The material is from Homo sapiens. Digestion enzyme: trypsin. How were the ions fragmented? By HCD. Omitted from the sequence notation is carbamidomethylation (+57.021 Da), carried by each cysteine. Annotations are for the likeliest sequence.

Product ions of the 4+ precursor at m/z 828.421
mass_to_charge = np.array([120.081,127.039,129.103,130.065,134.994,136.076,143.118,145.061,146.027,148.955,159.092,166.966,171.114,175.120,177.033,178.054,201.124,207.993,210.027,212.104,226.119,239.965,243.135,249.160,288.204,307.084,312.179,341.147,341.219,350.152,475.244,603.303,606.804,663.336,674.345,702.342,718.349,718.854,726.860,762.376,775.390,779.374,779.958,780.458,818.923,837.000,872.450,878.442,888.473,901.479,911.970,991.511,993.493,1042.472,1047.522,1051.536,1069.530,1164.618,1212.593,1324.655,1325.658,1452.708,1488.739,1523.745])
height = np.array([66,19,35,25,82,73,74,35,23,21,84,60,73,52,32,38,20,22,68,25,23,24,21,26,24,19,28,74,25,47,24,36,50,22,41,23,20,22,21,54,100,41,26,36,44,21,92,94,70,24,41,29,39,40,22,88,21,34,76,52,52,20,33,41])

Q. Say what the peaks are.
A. {"immonium Y": 136.076, "a2": 143.118, "immonium W": 159.092, "b2": 171.114, "y1": 175.120, "int SL": 201.124, "int PQ": 226.119, "y2": 312.179, "int PQD": 341.147, "int YW": 350.152, "y3": 475.244, "y4": 603.303, "b11++": 606.804, "b12++": 663.336, "y5": 674.345, "y11-NH3++": 718.349, "y11-NH3++ isotope": 718.854, "y11++": 726.860, "y12++": 762.376, "y6": 775.390, "y13++": 818.923, "b8": 872.450, "y7": 888.473, "y14++": 911.970, "y15++": 993.493, "y25+++": 1047.522, "y8": 1051.536, "y9": 1164.618, "b11": 1212.593, "y10": 1324.655, "y10 isotope": 1325.658, "y11": 1452.708, "b13": 1488.739, "y12": 1523.745}

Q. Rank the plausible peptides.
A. VASLSREEPQDIYWLAQCLYLTAQYHR
Confidence in the match: 99%
Could also be: none